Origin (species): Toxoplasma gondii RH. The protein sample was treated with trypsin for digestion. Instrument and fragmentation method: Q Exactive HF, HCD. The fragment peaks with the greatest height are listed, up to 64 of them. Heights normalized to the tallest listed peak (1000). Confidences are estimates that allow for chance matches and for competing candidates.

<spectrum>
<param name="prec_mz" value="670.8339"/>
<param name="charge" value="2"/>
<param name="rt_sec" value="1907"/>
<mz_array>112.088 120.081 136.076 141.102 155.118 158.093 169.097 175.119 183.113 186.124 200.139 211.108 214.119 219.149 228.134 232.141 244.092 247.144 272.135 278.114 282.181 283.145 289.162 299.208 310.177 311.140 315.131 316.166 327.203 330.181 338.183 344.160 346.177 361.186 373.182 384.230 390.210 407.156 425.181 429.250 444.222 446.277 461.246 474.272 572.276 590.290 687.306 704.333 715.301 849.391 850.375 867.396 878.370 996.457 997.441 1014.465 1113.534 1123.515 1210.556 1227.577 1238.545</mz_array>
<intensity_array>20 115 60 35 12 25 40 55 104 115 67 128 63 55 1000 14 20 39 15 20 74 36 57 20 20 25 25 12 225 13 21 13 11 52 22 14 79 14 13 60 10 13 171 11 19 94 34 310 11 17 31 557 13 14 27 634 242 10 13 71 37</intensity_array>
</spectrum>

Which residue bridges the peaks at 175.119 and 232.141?
The gap equals 57.022 and corresponds to glycine (G), which has a residue mass of 57.021.

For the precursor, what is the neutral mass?
1339.653 Da, from (m/z − 1.00728) × 2.

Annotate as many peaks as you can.
112.088 (immonium R-NH3); 120.081 (immonium F); 136.076 (immonium Y); 158.093 (y1-NH3); 175.119 (y1); 186.124 (internal NV-CO); 200.139 (a2); 211.108 (b2-NH3); 214.119 (internal NV); 219.149 (internal VF-CO); 228.134 (b2); 232.141 (y2); 244.092 (internal NE); 247.144 (internal VF); 272.135 (y3-NH3); 278.114 (internal YN); 283.145 (internal FY-CO); 289.162 (y3); 299.208 (a3); 310.177 (b3-NH3); 311.140 (internal FY); 315.131 (internal NEA); 327.203 (b3); 344.160 (y7-NH3^2); 361.186 (internal NVF); 373.182 (y4-NH3); 390.210 (y4); 407.156 (internal YNE); 425.181 (internal FYN); 444.222 (y5-NH3); 446.277 (a4); 461.246 (y5); 474.272 (b4); 572.276 (y6-H2O); 590.290 (y6); 687.306 (y7-NH3); 704.333 (y7); 849.391 (y8-H2O); 850.375 (y8-NH3); 867.396 (y8); 996.457 (y9-H2O); 997.441 (y9-NH3); 1014.465 (y9); 1113.534 (y10); 1210.556 (y11-NH3); 1227.577 (y11)

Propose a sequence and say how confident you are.
1) INVFYNEATGGR 99%

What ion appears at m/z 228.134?
Ion b2 is the peak at m/z 228.134: the first 2 residues (IN), charge 1+.